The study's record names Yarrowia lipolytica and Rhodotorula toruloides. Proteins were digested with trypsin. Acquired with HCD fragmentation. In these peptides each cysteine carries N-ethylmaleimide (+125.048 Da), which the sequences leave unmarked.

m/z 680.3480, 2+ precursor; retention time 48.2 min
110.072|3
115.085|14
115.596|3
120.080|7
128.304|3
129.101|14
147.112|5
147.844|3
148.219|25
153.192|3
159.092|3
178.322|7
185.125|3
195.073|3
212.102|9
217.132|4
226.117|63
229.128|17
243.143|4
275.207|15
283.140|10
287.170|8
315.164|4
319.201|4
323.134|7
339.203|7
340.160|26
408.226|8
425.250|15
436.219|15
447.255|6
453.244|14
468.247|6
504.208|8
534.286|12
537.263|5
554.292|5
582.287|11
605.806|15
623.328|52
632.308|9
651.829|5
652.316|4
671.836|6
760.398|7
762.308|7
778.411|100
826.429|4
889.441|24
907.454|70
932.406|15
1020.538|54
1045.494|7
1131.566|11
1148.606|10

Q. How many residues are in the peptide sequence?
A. Number of residues: 13.

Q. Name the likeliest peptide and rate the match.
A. GGPQIEPFSGDKK
Estimated probability: 99%
Also possible: none in contention

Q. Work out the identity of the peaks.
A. 120.080: F immonium; 129.101: y1-H2O; 147.112: y1; 212.102: b3; 226.117: PQ internal; 275.207: y2; 283.140: GPQ internal; 323.134: b4-NH3; 339.203: PQI internal; 340.160: b4; 425.250: a5; 436.219: b5-NH3; 447.255: y4; 453.244: b5; 468.247: PQIE internal; 504.208: PFSGD internal; 534.286: y5; 554.292: a6; 582.287: b6; 623.328: y11++; 651.829: y12++; 671.836: parent-NH3++; 760.398: y7-H2O; 778.411: y7; 889.441: y8-H2O; 907.454: y8; 1020.538: y9; 1131.566: y10-NH3; 1148.606: y10